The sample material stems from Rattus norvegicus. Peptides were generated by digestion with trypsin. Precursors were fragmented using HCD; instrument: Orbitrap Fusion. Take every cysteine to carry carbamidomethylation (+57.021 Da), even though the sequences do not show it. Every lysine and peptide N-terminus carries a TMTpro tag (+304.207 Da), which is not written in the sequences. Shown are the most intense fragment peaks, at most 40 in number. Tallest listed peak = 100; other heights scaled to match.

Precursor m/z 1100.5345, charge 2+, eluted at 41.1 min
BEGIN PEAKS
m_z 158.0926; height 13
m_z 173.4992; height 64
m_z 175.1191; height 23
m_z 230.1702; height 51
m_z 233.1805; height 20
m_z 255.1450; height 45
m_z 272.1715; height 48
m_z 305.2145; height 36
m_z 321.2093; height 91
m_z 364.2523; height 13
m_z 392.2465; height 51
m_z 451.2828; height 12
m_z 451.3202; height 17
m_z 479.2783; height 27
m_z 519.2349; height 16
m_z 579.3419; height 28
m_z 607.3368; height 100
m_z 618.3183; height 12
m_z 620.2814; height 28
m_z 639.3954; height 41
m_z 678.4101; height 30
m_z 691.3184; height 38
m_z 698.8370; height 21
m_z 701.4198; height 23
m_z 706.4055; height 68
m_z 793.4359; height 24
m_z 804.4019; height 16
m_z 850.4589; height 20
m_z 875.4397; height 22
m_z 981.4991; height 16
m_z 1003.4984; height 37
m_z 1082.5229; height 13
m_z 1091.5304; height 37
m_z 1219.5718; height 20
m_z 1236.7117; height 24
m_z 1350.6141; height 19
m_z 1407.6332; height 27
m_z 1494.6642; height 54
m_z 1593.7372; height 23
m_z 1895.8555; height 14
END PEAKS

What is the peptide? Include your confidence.
1) SSQVSGMSEQALATCSPR: 99%

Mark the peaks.
607.3368 b3; 706.4055 b4; 1494.6642 y14; 392.2465 b1; 272.1715 y2; 255.1450 y2-17; 691.3184 y6; 1091.5304 p-18(2+); 1003.4984 y9; 305.2145 tag ion; 678.4101 a4; 579.3419 a3; 620.2814 y5; 1407.6332 y13; 479.2783 b2; 793.4359 b5; 175.1191 y1; 1593.7372 y15; 875.4397 y8; 1219.5718 y11; 850.4589 b6; 1350.6141 y12; 804.4019 y7; 519.2349 y4; 981.4991 b7; 158.0926 y1-17; 364.2523 a1; 451.2828 a2

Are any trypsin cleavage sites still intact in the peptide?
Missed cleavages: none.

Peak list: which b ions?
b1, b2, b3, b4, b5, b6 and b7.

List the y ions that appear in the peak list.
y1, y2, y4, y5, y6, y7, y8, y9, y11, y12, y13, y14 and y15.